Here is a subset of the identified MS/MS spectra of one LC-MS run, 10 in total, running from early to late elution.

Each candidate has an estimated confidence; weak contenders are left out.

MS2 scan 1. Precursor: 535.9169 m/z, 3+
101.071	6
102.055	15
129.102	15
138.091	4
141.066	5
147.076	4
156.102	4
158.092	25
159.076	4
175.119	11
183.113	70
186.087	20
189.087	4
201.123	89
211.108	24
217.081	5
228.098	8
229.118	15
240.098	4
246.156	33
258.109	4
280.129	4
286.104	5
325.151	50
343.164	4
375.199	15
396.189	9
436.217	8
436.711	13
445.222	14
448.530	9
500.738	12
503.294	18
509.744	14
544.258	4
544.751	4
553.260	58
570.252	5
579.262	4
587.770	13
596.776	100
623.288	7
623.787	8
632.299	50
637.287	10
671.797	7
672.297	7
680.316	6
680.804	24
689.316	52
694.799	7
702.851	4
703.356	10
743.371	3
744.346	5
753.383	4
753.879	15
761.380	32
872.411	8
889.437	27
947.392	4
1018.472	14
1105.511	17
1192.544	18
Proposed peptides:
- EVNASSEQEEKEAR (prob. 99%)
Assignments: imm(Q) (101.071) | a1 (102.055) | internal AS-H2O (141.066) | y1-NH3 (158.092) | internal AS (159.076) | y1 (175.119) | internal NA (186.087) | internal SE-CO (189.087) | a2 (201.123) | b2-H2O (211.108) | internal SE (217.081) | b2 (229.118) | internal EQ-H2O (240.098) | y2 (246.156) | internal EQ (258.109) | b3-H2O (325.151) | b3 (343.164) | y3 (375.199) | b4-H2O (396.189) | y7-H2O 2+ (436.217) | y7-NH3 2+ (436.711) | y7 2+ (445.222) | y8-H2O 2+ (500.738) | y4 (503.294) | y8 2+ (509.744) | y9-H2O 2+ (544.258) | y9-NH3 2+ (544.751) | y9 2+ (553.260) | b6-H2O (570.252) | y10-H2O 2+ (587.770) | y10 2+ (596.776) | y11-H2O 2+ (623.288) | y11-H2O 2+ 13C (623.787) | y11 2+ (632.299) | b12-H2O 2+ (671.797) | b12-H2O 2+ 13C (672.297) | y12-H2O 2+ (680.316) | y12 2+ (689.316) | y6-H2O (743.371) | y6-NH3 (744.346) | y6 (761.380) | y7-NH3 (872.411) | y7 (889.437) | y8 (1018.472) | y9 (1105.511) | y10 (1192.544)

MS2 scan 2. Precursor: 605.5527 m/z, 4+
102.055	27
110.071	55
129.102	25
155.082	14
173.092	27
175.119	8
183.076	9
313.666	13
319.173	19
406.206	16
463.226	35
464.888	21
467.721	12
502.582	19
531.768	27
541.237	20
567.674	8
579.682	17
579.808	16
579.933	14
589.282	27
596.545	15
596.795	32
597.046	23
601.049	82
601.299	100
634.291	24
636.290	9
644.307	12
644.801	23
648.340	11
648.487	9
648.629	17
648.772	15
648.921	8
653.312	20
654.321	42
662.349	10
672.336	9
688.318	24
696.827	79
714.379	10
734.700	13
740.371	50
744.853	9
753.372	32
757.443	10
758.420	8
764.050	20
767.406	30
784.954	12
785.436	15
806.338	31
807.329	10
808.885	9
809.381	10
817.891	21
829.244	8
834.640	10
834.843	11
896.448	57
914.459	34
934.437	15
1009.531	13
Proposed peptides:
- EASDRILELSQDKKGDGNGSSGR (prob. 99%)
Assignments: a1 (102.055) | a2 (173.092) | y1 (175.119) | b2-H2O (183.076) | y3 (319.173) | y4 (406.206) | y5 (463.226) | y14 3+ (464.888) | y10 2+ (467.721) | y15 3+ (502.582) | y11 2+ (531.768) | b5-H2O (541.237) | y12 2+ (589.282) | p-H2O 4+ (601.049) | p-NH3 4+ (601.299) | y7 (634.291) | y13-H2O 2+ (644.307) | y13-NH3 2+ (644.801) | y13 2+ (653.312) | b6-H2O (654.321) | b6 (672.336) | y14-NH3 2+ (688.318) | y14 2+ (696.827) | y21 3+ (740.371) | y15-NH3 2+ (744.853) | y15 2+ (753.372) | y22 3+ (764.050) | b7-H2O (767.406) | y9 (806.338) | y16-H2O 2+ (808.885) | y16-NH3 2+ (809.381) | y16 2+ (817.891) | b8-H2O (896.448) | b8 (914.459) | y10 (934.437) | b9-H2O (1009.531)

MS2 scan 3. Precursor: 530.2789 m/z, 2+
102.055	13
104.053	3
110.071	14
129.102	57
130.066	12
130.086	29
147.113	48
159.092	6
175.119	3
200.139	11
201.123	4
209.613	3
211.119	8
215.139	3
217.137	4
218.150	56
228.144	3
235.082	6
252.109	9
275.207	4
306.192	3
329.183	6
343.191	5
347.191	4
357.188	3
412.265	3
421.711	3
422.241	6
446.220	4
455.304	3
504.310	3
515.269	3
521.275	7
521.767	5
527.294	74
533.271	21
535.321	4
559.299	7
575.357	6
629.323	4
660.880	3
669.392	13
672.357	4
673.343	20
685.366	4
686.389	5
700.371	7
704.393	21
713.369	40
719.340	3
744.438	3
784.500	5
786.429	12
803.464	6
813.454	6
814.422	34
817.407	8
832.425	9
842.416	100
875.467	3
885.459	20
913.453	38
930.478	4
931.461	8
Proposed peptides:
- ARLADWEAK (prob. 90%)
Assignments: imm(E) (102.055) | y1-H2O (129.102) | y1-NH3 (130.086) | y1 (147.113) | imm(W) (159.092) | y2-H2O (200.139) | y2-NH3 (201.123) | b2-NH3 (211.119) | y2 (218.150) | b2 (228.144) | y3-H2O (329.183) | y3 (347.191) | b6 2+ (357.188) | b4 (412.265) | b7 2+ (421.711) | y4-H2O (515.269) | p-H2O 2+ (521.275) | p-NH3 2+ (521.767) | b5 (527.294) | y4 (533.271) | b6 (713.369) | y6 (719.340) | y7-H2O (814.422) | y7 (832.425) | b7 (842.416) | a8 (885.459) | b8 (913.453)
Apparently also in the isolation window: NHPPLNLVEATQKK [z=3] - b2 (252.109) | y2 (275.207) | y4 (504.310) | b5 (559.299) | b6 (673.343) | y6 (704.393) | b7 (786.429) | y7 (803.464)

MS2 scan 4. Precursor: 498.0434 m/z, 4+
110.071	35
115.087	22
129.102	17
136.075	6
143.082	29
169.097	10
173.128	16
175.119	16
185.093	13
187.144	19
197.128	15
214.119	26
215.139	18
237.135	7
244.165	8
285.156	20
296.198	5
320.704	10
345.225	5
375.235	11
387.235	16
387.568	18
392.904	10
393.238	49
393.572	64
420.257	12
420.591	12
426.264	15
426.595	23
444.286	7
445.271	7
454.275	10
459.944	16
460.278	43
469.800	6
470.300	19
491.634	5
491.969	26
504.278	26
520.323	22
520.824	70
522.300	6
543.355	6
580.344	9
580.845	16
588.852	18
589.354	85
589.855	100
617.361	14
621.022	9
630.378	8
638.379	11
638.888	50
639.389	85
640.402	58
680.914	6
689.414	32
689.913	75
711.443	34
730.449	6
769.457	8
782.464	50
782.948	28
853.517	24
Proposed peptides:
- KPSIPDEHKKVLLESLR (prob. 90%)
Assignments: imm(H) (110.071) | y1 (175.119) | y3 (375.235) | y8-H2O 2+ (470.300) | y4 (504.278) | y9 2+ (543.355) | y5 (617.361) | y16 3+ (621.022) | y6 (730.449)

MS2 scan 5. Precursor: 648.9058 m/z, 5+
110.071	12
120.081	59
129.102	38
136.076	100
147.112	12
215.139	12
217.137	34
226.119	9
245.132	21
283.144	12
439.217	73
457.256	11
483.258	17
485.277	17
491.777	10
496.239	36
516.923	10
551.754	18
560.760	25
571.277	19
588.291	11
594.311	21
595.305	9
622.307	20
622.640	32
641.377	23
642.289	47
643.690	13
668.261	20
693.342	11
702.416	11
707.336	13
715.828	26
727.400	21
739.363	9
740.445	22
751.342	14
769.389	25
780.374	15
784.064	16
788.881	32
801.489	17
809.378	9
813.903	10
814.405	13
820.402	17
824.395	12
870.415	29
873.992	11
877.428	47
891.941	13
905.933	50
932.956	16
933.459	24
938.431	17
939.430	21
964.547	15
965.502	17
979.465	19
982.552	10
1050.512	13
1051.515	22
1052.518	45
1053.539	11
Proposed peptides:
- TGEHQDFKNRSLYYAFYENPGEHNAPR (prob. 99%)
Assignments: imm(H) (110.071) | imm(F) (120.081) | imm(Y) (136.076) | y8 2+ (439.217) | y4 (457.256) | y9 2+ (496.239) | y10-H2O 2+ (551.754) | y10 2+ (560.760) | y5 (594.311) | y11 2+ (642.289) | b6 (668.261) | b12 2+ (707.336) | y12 2+ (715.828) | y13 2+ (751.342) | y7 (780.374) | b13 2+ (788.881) | y20 3+ (809.378) | b14 2+ (870.415) | y8 (877.428) | b15 2+ (905.933) | y23 3+ (939.430) | b16 2+ (979.465)

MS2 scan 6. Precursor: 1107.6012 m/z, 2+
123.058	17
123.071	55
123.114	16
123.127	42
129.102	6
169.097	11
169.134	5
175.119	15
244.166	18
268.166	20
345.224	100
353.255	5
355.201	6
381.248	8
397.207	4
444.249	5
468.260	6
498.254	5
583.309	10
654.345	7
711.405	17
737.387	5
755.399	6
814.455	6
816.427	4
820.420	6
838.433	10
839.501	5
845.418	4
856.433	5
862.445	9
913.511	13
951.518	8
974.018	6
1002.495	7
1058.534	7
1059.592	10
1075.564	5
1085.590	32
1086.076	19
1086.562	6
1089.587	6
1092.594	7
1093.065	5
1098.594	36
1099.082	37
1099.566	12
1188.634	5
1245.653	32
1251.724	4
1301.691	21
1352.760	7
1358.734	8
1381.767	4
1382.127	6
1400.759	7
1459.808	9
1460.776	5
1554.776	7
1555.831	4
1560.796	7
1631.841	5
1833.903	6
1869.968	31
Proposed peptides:
- SIVTQREVPLQTPSFADGLR (prob. 90%)
Assignments: y1 (175.119) | y3 (345.224) | b7 (814.455) | y8-NH3 (845.418) | y8 (862.445) | b8 (913.511) | p-H2O 2+ (1098.594) | p-NH3 2+ (1099.082) | b11 (1251.724) | y12 (1301.691) | b12 (1352.760) | y13 (1400.759) | b17 (1869.968)

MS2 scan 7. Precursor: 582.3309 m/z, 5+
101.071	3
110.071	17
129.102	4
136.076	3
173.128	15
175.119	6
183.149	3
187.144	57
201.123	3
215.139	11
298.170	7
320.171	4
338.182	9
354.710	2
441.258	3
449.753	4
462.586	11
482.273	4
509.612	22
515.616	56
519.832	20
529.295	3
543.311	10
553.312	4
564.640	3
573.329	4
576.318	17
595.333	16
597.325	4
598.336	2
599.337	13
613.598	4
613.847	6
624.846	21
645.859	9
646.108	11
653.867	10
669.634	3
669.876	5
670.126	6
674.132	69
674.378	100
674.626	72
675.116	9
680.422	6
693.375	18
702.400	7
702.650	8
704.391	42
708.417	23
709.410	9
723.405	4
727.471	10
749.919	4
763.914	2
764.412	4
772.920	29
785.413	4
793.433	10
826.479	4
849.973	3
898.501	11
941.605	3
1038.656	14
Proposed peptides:
- TILEEREKLPLSIHYSTPAWLVRR (prob. 90%)
Assignments: imm(H) (110.071) | imm(Y) (136.076) | y1 (175.119) | a2 (187.144) | b2 (215.139) | internal SIH-H2O (320.171) | internal SIH (338.182) | y11 3+ (462.586) | y13 3+ (529.295) | y9 2+ (543.311) | y15 3+ (599.337) | y10 2+ (624.846) | y11 2+ (693.375) | y12 2+ (749.919) | y13 2+ (793.433) | y14 2+ (849.973) | y15 2+ (898.501)
Apparently also in the isolation window: GRLNPGIPTLPELLKK [z=3] - b4 (441.258) | b6 (595.333) | b7 (708.417) | y6 (727.471) | y8 (941.605) | y9 (1038.656)

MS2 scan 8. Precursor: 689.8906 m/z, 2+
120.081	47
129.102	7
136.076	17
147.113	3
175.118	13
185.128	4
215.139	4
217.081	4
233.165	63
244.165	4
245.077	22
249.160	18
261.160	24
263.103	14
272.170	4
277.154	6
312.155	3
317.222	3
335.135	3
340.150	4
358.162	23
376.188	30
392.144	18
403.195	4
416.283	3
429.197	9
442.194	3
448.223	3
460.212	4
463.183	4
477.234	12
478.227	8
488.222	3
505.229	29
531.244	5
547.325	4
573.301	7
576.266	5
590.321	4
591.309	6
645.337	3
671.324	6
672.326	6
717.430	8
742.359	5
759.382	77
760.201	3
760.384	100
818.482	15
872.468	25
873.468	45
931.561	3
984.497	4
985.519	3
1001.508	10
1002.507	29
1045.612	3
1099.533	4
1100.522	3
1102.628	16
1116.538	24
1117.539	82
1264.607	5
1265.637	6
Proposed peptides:
- LYGNLTAVMVAVK (prob. 90%)
Assignments: y1-H2O (129.102) | imm(Y) (136.076) | y1 (147.113) | a2 (249.160) | b2 (277.154) | y3 (317.222) | y4 (416.283) | b4 (448.223) | y5 (547.325) | y7 (717.430) | y8 (818.482) | y9 (931.561) | y10 (1045.612) | y11 (1102.628)
Apparently also in the isolation window: LFDEIAPLCAER [z=2] - y1 (175.118) | b2 (261.160) | b3 (376.188) | b4 (505.229) | y7 (759.382) | y8 (872.468) | y9 (1001.508) | y10 (1116.538)

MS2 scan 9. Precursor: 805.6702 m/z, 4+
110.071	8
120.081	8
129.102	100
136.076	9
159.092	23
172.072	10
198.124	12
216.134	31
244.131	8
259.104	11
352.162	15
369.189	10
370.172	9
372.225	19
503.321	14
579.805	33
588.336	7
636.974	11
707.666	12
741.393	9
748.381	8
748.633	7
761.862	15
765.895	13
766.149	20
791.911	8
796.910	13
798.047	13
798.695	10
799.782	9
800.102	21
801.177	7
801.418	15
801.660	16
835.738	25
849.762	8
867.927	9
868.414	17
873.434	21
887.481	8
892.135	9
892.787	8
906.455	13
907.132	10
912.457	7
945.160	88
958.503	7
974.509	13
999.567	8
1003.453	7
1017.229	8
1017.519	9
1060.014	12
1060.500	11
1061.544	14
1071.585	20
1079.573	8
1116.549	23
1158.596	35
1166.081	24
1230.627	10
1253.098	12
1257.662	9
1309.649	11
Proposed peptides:
- GNSKPAAELYRDFMGRDPDAEALLVKSGVL (prob. 90%)
Assignments: imm(F) (120.081) | imm(Y) (136.076) | b2 (172.072) | internal SGV (244.131) | b3 (259.104) | b4-H2O (369.189) | b4-NH3 (370.172) | internal VKSG (372.225) | y5 (503.321) | b17 3+ (636.974) | b19 3+ (707.666) | b22 3+ (798.047) | p-H2O 4+ (801.177) | p-NH3 4+ (801.418) | b23 3+ (835.738) | b24 3+ (873.434) | b25 3+ (906.455) | y26 3+ (945.160) | b23 2+ (1253.098) | b24 2+ (1309.649)

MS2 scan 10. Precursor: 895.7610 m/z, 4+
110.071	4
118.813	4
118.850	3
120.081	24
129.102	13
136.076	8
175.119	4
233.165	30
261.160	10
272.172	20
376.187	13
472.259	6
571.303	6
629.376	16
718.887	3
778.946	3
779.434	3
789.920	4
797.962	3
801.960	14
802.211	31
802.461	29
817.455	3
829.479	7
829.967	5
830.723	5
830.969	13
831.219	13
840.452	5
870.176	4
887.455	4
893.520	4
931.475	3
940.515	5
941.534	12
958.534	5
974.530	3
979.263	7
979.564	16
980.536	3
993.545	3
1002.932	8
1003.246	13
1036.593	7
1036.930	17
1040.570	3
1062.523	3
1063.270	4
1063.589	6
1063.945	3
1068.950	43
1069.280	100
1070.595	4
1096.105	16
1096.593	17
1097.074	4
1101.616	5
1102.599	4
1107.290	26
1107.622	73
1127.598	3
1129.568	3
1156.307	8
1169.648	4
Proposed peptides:
- LFDPTAITNPRLAALAEKTALDAGIPFQLTVRR (prob. 90%)
Assignments: imm(F) (120.081) | y1 (175.119) | a2 (233.165) | b2 (261.160) | b3 (376.187) | y11 2+ (629.376) | y14 2+ (778.946) | b15 2+ (797.962) | y30 4+ (801.960) | y30 4+ 13C (802.211) | y30 4+ 13C2 (802.461) | y15 2+ (829.479) | y31 4+ (830.723) | y31 4+ 13C (830.969) | y31 4+ 13C2 (831.219) | y16 2+ (893.520) | y26 3+ (941.534) | y18 2+ (993.545) | y29 3+ (1036.593) | y29 3+ 13C (1036.930) | y30 3+ (1068.950) | y30 3+ 13C (1069.280) | b21-NH3 2+ (1096.105) | y31 3+ (1107.290) | y31 3+ 13C (1107.622) | y32 3+ (1156.307)

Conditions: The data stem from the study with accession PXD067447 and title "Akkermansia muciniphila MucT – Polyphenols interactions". Sample organism: Akkermansia muciniphila ATCC BAA-835. Sample details: strain: MucT (ATCC BAA-835); material: cells; medium: basal medium; treatment: vehicle control; time: 12 h. For digestion, trypsin was used. Run on Orbitrap Exploris 480, fragmented with HCD.